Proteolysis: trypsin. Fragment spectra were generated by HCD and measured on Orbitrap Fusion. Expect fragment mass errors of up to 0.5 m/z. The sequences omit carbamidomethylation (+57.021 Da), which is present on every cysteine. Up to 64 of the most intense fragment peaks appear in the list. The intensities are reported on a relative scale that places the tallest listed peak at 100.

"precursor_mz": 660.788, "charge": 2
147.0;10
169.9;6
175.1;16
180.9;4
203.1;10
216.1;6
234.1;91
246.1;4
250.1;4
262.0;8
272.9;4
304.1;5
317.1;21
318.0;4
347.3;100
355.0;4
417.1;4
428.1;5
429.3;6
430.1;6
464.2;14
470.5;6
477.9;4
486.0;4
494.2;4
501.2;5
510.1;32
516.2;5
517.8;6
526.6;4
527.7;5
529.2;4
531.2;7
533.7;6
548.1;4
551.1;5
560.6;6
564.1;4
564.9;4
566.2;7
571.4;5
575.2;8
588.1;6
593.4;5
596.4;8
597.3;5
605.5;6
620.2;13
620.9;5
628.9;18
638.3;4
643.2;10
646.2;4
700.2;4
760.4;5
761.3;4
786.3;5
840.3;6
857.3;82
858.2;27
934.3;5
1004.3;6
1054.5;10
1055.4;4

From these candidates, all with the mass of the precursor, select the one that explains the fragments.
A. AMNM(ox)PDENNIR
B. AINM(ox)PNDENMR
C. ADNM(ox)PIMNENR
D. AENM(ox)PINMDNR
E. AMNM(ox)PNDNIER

E

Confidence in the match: near certain
Assigned peaks:
y1 or a2 175.1
b2 203.1
y2 304.1
b3 317.1
y3 417.1
y7++ 429.3
b4 464.2
y4 531.2
y5 646.2
y6 760.4
y7 857.3
y7 iso1 858.2